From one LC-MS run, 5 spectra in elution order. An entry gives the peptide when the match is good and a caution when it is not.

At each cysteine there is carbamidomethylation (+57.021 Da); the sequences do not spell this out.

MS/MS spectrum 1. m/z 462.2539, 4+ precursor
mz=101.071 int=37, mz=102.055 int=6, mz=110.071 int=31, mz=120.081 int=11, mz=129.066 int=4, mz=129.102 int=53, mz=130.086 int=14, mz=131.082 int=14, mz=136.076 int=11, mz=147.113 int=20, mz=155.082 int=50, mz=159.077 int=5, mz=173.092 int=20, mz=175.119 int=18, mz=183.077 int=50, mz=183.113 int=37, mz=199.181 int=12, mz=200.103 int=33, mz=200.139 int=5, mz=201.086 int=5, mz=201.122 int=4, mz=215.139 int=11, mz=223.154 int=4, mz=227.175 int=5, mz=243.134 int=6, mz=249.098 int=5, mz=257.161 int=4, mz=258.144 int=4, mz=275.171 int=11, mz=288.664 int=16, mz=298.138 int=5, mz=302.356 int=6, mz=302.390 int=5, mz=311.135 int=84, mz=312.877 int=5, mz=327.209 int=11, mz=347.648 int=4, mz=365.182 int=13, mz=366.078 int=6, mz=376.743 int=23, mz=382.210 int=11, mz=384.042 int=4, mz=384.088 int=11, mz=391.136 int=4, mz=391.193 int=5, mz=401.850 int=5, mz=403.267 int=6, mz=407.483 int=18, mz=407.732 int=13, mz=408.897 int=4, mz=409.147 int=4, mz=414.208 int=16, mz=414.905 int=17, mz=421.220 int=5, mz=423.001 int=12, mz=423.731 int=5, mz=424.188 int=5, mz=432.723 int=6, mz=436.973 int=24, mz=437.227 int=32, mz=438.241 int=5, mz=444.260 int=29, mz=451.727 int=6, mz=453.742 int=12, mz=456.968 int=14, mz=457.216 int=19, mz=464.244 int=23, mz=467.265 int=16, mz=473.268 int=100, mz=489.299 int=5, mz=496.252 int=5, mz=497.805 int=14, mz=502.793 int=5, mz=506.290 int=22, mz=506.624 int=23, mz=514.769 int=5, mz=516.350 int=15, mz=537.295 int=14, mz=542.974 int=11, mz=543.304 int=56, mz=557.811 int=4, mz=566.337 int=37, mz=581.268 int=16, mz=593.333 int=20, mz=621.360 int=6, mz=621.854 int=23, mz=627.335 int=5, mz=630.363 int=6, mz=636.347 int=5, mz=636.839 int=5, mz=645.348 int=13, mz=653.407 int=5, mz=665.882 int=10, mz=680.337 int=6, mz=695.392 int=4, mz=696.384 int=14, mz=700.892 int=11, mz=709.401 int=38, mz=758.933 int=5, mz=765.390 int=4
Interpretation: EAQVSAQHLEVHLKQK at M+1
Confidence: 0.90
Matched intensity: 53%
Backbone bonds with an ion: 13 of 15
Protein match: Citron Rho-interacting kinase (CIT, O14578)
Location: 702-717
Annotation: 101.071 (imm(Q)), 102.055 (a1), 110.071 (imm(H)), 129.102 (y1-H2O), 130.086 (y1-NH3), 131.082 (internal SA-CO), 147.113 (y1), 159.077 (internal SA), 173.092 (a2), 183.077 (b2-H2O), 200.103 (internal AQ), 201.086 (b2), 215.139 (internal LE-CO), 243.134 (internal LE), 257.161 (y2-H2O), 258.144 (y2-NH3), 275.171 (y2), 311.135 (b3-H2O), 327.209 (y5++), 376.743 (y6++), 403.267 (y3), 444.260 (y11+++), 473.268 (y12+++), 489.299 (y8-NH3++), 497.805 (y8++), 506.290 (y13+++), 506.624 (y13+++ 13C), 516.350 (y4), 566.337 (y9++), 621.360 (y10-H2O++), 621.854 (y10-NH3++), 630.363 (y10++), 653.407 (y5), 665.882 (y11++), 700.892 (y12-NH3++), 709.401 (y12++), 758.933 (y13++)

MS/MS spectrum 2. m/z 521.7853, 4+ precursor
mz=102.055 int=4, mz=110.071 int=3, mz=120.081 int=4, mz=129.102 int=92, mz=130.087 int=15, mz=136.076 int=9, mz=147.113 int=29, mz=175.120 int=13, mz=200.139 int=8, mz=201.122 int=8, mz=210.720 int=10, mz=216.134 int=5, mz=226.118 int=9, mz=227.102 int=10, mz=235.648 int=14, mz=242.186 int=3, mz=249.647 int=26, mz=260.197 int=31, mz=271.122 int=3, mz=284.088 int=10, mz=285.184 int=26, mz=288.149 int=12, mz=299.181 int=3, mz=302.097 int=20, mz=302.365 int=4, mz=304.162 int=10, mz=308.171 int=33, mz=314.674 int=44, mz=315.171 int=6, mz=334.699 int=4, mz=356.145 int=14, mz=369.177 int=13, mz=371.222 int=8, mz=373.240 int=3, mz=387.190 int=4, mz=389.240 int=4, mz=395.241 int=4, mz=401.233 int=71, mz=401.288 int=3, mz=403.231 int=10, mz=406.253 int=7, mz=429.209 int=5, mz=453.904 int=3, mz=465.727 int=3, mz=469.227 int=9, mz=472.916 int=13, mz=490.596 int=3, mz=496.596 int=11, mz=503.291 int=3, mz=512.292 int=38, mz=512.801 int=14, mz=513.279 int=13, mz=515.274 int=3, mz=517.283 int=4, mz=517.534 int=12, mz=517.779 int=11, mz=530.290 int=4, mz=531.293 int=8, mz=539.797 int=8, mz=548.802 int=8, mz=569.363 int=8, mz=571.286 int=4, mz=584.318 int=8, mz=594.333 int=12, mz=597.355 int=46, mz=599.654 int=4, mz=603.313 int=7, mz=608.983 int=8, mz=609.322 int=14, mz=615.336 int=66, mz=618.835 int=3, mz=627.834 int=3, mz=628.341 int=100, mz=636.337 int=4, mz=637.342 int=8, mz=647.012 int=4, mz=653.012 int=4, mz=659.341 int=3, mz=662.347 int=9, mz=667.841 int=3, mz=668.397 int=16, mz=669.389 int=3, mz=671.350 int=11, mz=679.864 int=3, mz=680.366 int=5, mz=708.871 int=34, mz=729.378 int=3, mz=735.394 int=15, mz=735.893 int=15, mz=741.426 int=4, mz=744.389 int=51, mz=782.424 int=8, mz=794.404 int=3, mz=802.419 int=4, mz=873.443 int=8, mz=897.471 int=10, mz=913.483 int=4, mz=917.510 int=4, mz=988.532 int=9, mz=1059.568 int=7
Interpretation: MRIPVAGGDKAASSKPEEIK
Confidence: 0.99
Matched intensity: 63%
Backbone bonds with an ion: 16 of 19
Protein match: Cyclin-T1 (CCNT1, O60563)
Location: 462-481
Annotation: 102.055 (imm(E)), 129.102 (y1-H2O), 130.087 (y1-NH3), 147.113 (y1), 200.139 (internal KA), 201.122 (b3++), 216.134 (internal SK), 227.102 (internal PE), 242.186 (y2-H2O), 249.647 (b4++), 260.197 (y2), 271.122 (b2-NH3), 288.149 (b2), 299.181 (b5++), 308.171 (y5++), 334.699 (b6++), 356.145 (internal PEE), 373.240 (a3), 389.240 (y3), 401.233 (b3), 453.904 (y13+++), 469.227 (internal PEEI), 472.916 (y14+++), 490.596 (b15+++), 496.596 (y15+++), 513.279 (b10++), 517.283 (precursor-H2O++++), 517.534 (precursor-NH3++++), 517.779 (precursor-NH3++++ 13C), 530.290 (y10++), 539.797 (b11-H2O++), 548.802 (b11++), 569.363 (a5), 584.318 (b12++), 594.333 (y11++), 597.355 (b5), 608.983 (b18+++), 609.322 (b18+++ 13C), 615.336 (y5), 618.835 (b13-H2O++), 627.834 (b13++), 662.347 (b14-H2O++), 668.397 (b6), 671.350 (b14++), 680.366 (y13++), 708.871 (y14++), 735.394 (b15++), 735.893 (b15++ 13C), 744.389 (y15++), 897.471 (b9), 988.532 (y9), 1059.568 (y10)

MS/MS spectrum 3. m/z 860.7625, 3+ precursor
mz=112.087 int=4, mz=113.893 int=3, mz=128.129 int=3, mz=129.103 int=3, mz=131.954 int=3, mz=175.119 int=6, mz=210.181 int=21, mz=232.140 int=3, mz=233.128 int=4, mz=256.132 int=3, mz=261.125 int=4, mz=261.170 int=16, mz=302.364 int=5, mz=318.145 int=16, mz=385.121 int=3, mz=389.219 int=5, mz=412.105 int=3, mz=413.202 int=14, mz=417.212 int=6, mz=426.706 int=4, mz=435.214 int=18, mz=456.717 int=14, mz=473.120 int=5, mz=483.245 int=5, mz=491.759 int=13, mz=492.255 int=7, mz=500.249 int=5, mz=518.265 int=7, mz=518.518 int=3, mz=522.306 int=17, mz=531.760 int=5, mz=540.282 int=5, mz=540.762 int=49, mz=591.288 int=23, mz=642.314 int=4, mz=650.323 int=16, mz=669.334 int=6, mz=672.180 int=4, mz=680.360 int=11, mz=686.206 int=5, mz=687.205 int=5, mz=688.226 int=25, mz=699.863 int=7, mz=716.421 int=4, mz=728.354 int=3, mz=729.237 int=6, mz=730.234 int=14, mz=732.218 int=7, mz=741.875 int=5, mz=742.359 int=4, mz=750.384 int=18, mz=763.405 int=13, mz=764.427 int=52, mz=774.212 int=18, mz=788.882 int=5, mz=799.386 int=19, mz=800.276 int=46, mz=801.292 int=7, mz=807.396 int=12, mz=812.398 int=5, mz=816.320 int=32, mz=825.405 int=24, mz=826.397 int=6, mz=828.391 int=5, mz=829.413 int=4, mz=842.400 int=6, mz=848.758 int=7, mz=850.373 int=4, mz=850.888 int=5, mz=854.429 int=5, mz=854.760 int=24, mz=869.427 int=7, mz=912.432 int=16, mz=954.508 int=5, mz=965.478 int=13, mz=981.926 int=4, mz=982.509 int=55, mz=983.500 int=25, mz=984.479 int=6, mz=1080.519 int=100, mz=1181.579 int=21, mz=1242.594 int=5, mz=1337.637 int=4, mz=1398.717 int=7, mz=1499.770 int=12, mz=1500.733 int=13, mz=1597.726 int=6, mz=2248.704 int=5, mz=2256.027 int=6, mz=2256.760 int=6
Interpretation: QVRDQQNLPYGVTPASPSGHSQGR at M+1
Confidence: 0.90
Matched intensity: 56%
Backbone bonds with an ion: 12 of 23
Protein match: Serine/threonine-protein kinase MARK2 (MARK2, Q7KZI7)
Location: 604-627
Annotation: 112.087 (imm(R-NH3)), 175.119 (y1), 232.140 (y2), 233.128 (internal PY-CO), 256.132 (internal PAS), 261.125 (internal PY), 318.145 (internal PYG), 413.202 (y8++), 417.212 (internal PYGV), 426.706 (b7-NH3++), 435.214 (b7++), 456.717 (y9++), 483.245 (b8-NH3++), 491.759 (b8++), 518.265 (internal PYGVT), 531.760 (b9-NH3++), 540.282 (b9++), 540.762 (y11++), 591.288 (y12++), 650.323 (b11++), 669.334 (y14++), 699.863 (b12++), 728.354 (y7), 741.875 (b13-NH3++), 742.359 (y15-NH3++), 750.384 (b13++), 799.386 (y16++), 807.396 (y8-H2O), 825.405 (y8), 854.429 (precursor-H2O+++), 854.760 (precursor-NH3+++), 869.427 (b7), 912.432 (y9), 954.508 (a8), 965.478 (b8-NH3), 982.509 (b8), 1080.519 (y11), 1181.579 (y12), 1337.637 (y14), 1398.717 (b12), 1499.770 (b13), 1500.733 (y15)

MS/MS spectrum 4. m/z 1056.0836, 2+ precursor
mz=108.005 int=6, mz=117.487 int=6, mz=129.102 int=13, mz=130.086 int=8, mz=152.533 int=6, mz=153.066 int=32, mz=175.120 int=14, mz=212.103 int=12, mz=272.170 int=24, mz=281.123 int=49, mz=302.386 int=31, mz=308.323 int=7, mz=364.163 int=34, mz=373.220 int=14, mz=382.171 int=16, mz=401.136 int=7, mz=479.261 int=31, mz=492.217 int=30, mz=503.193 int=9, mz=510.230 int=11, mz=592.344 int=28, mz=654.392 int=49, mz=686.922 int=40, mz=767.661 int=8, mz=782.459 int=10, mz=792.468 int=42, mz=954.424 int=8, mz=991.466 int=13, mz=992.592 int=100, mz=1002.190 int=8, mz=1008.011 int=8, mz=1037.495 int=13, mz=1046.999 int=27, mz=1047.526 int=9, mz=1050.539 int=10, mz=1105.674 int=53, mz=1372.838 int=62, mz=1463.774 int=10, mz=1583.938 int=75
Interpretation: [+42.0106]-AGQTQPNPGILPIQPALTPR
Confidence: 0.90
Matched intensity: 71%
Backbone bonds with an ion: 9 of 19
Protein match: AP2-associated protein kinase 1 (AAK1, Q2M2I8)
Location: 372-391
Annotation: 153.066 (b2-H2O), 175.120 (y1), 212.103 (internal PN), 272.170 (y2), 281.123 (b3-H2O), 373.220 (y3), 382.171 (b4-H2O), 479.261 (internal PNPGI), 510.230 (b5-H2O), 592.344 (internal PNPGIL), 654.392 (y6), 686.922 (y13++), 782.459 (y7), 792.468 (y15++), 992.592 (y9), 1105.674 (y10), 1372.838 (y13), 1583.938 (y15)

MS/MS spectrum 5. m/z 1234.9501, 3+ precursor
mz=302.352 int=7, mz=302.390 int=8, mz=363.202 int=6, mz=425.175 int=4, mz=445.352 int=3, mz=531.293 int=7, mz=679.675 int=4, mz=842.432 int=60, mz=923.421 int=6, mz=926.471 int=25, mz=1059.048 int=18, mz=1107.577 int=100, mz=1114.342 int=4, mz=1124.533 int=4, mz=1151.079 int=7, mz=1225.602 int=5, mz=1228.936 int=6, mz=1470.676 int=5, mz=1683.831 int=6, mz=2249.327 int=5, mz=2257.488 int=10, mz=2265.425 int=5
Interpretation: QQQGLQDAAFSNLSPPPAPAPPCTDLDLHYLALR at M+1
Confidence: 0.55
Close rivals: anything else (0.45)
Annotation: 363.202 (internal PPPA), 425.175 (b4-NH3), 531.293 (internal PPPAPA), 842.432 (y14++), 923.421 (b9-NH3), 926.471 (y16++), 1059.048 (y19++), 1107.577 (y20++), 1151.079 (y21++), 1228.936 (precursor-NH3+++), 1470.676 (b14-H2O), 1683.831 (y14)

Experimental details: The sample was taken from Homo sapiens. Sample conditions: material: cultured breast cancer cells. Cleavage enzyme: trypsin. Fragmentation method: HCD.